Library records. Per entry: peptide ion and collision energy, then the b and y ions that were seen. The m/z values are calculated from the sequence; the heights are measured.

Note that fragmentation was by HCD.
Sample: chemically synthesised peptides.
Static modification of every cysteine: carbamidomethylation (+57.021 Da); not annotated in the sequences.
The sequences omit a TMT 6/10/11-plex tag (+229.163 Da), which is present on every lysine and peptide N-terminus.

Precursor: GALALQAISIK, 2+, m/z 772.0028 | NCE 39
(542.350; 100) [b4]
(376.276; 85) [y1]
(471.313; 73) [b3]
(576.392; 69) [y3]
(358.229; 59) [b2]
(783.493; 56) [b6]
(854.530; 51) [b7]
(655.434; 50) [b5]
(489.360; 37) [y2]
(760.513; 34) [y5]
(689.476; 27) [y4]
(967.614; 23) [b8]
(888.572; 22) [y6]
(287.192; 19) [b1]
(1054.646; 14) [b9]
(1001.656; 13) [y7]
(1072.693; 12) [y8]
(1185.777; 5) [y9]
(1167.730; 2) [b10]
(1256.814; 2) [y10]

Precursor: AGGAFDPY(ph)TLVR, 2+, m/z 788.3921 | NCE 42
(748.383; 100) [b6]
(828.402; 85) [y6]
(175.119; 55) [y1]
(486.287; 24) [b4]
(301.207; 21) [b1]
(415.250; 15) [b3]
(633.356; 15) [b5]
(274.187; 12) [y2]
(358.229; 9) [b2]
(387.271; 8) [y3]
(488.319; 5) [y4]
(943.428; 3) [y7]
(845.435; 1) [b7]
(1088.465; 1) [b8]
(1161.534; 1) [y9]
(1275.577; 1) [y11]
(1401.665; 1) [b11]

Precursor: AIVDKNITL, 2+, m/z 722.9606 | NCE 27
(606.889; 100) [b7++]
(657.413; 74) [b8++]
(628.387; 43) [b4]
(817.534; 28) [y5]
(550.347; 20) [b6++]
(414.291; 19) [b2]
(301.207; 18) [b1]
(513.360; 11) [b3]
(493.326; 10) [b5++]
(1031.630; 10) [y7]
(1144.714; 8) [y8]
(932.561; 7) [y6]
(233.150; 2) [y2]

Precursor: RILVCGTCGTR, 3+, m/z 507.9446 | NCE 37
(175.119; 100) [y1]
(811.319; 72) [y7]
(651.288; 54) [y6]
(515.307; 20) [b7++]
(623.833; 19) [b9++]
(193.639; 18) [b1++]
(493.219; 18) [y4]
(594.266; 18) [y5]
(333.188; 16) [y3]
(674.357; 16) [b10++]
(910.387; 16) [y8]
(306.723; 13) [b3++]
(464.784; 11) [b6++]
(406.163; 10) [y7++]
(436.273; 10) [b5++]
(595.323; 10) [b8++]
(356.258; 8) [b4++]
(1023.471; 8) [y9]
(612.439; 7) [b3]
(250.181; 6) [b2++]
(1136.555; 6) [y10]
(711.508; 5) [b4]
(386.271; 4) [b1]
(928.560; 4) [b6]
(247.113; 3) [y4++]
(276.167; 3) [y2]
(1029.608; 3) [b7]
(297.637; 2) [y5++]

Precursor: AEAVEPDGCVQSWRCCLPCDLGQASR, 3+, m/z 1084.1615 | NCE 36
(631.352; 100) [y6]
(729.398; 71) [b5]
(1155.503; 63) [y19++]
(600.355; 43) [b4]
(430.250; 40) [b2]
(941.478; 40) [b7]
(1003.463; 40) [y9]
(501.287; 37) [b3]
(1261.543; 26) [y21++]
(301.207; 23) [b1]
(175.119; 20) [y1]
(1310.566; 17) [b20++]
(518.268; 9) [y5]
(1116.547; 9) [y10]
(1124.511; 9) [b17++]
(1158.530; 9) [b9]
(333.188; 6) [y3]
(746.379; 6) [y7]
(998.499; 6) [b8]
(1253.053; 6) [b19++]
(1257.598; 6) [b10]
(1276.577; 6) [y11]
(1436.608; 6) [y12]
(262.151; 3) [y2]
(889.898; 3) [y14++]
(906.410; 3) [y8]
(933.414; 3) [y15++]
(997.443; 3) [y16++]
(1326.065; 3) [y22++]
(1411.117; 3) [y24++]
(1538.683; 3) [b25++]

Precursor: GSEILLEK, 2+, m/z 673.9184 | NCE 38
(503.266; 100) [b3]
(376.276; 94) [y1]
(616.350; 73) [b4]
(729.434; 66) [b5]
(505.318; 47) [y2]
(618.402; 44) [y3]
(731.486; 35) [y4]
(842.518; 31) [b6]
(287.192; 28) [b1]
(374.224; 23) [b2]
(971.561; 21) [b7]
(844.570; 15) [y5]
(973.613; 7) [y6]
(1060.645; 6) [y7]
(487.310; 4) [y6++]

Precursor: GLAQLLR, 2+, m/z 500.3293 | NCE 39
(175.119; 100) [y1]
(599.371; 62) [b4]
(471.313; 30) [b3]
(712.456; 29) [b5]
(600.383; 19) [y5]
(400.276; 15) [b2]
(287.192; 12) [b1]
(713.467; 11) [y6]
(825.540; 8) [b6]
(288.203; 7) [y2]
(401.287; 5) [y3]
(529.346; 3) [y4]
(300.695; 2) [y5++]
(357.237; 1) [y6++]

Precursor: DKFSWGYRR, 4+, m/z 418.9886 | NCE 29
(468.781; 100) [b4++]
(425.265; 47) [b3++]
(443.586; 39) [y8+++]
(500.278; 36) [b8+++]
(175.119; 35) [y1]
(351.731; 34) [b2++]
(345.197; 12) [b1]
(590.332; 10) [b6++]
(486.246; 9) [y7++]
(551.305; 8) [y4]
(369.196; 6) [y5++]
(412.712; 6) [y6++]
(561.821; 6) [b5++]
(671.863; 6) [b7++]
(276.156; 5) [y4++]
(494.283; 4) [y3]
(247.645; 3) [y3++]
(331.220; 1) [y2]
(737.384; 1) [y5]

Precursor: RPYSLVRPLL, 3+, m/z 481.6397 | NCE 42
(423.755; 100) [b5++]
(597.408; 56) [y5]
(473.290; 55) [b6++]
(529.324; 34) [y9++]
(797.524; 34) [y7]
(367.213; 31) [b4++]
(193.639; 23) [b1++]
(342.239; 22) [y3]
(710.492; 22) [y6]
(1057.641; 19) [y9]
(132.102; 14) [y1]
(498.340; 14) [y4]
(846.503; 13) [b5]
(245.186; 9) [y2]
(945.572; 9) [b6]
(386.271; 8) [b1]
(960.588; 8) [y8]
(733.419; 4) [b4]
(323.697; 3) [b3++]
(551.340; 3) [b7++]
(646.387; 1) [b3]

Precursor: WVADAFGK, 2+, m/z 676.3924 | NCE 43
(416.250; 100) [b1]
(701.382; 68) [b4]
(651.403; 55) [y4]
(433.297; 50) [y2]
(515.318; 41) [b2]
(580.366; 29) [y3]
(837.467; 27) [y6]
(376.276; 25) [y1]
(772.419; 20) [b5]
(936.535; 19) [y7]
(586.355; 17) [b3]
(766.430; 16) [y5]
(919.488; 7) [b6]
(976.509; 3) [b7]

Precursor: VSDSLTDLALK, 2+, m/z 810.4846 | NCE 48
(531.298; 100) [b3]
(376.276; 55) [y1]
(947.488; 46) [b7]
(329.239; 38) [b1]
(618.330; 30) [b4]
(489.360; 22) [y2]
(416.271; 21) [b2]
(560.397; 17) [y3]
(673.481; 12) [y4]
(731.414; 11) [b5]
(832.461; 4) [b6]
(788.508; 3) [y5]
(1060.572; 3) [b8]
(1131.609; 3) [b9]

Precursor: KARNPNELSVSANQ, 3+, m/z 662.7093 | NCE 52
(634.877; 100) [b7++]
(147.076; 54) [y1]
(570.356; 43) [b6++]
(407.787; 23) [b3++]
(464.808; 23) [b4++]
(691.419; 18) [b8++]
(587.428; 17) [b1]
(261.119; 14) [y2]
(734.935; 11) [b9++]
(513.335; 10) [b5++]
(658.465; 10) [b2]
(294.218; 6) [b1++]
(329.736; 5) [b2++]
(1268.748; 5) [b7]
(784.470; 2) [b10++]
(1139.705; 2) [b6]

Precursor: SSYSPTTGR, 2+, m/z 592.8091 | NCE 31
(654.330; 100) [b4]
(852.430; 49) [b6]
(868.416; 46) [y8]
(1010.499; 38) [b8]
(175.119; 35) [y1]
(567.298; 28) [b3]
(531.289; 27) [y5]
(953.478; 26) [b7]
(618.321; 24) [y6]
(317.202; 22) [b1]
(781.384; 21) [y7]
(404.234; 13) [b2]
(333.188; 6) [y3]
(232.140; 4) [y2]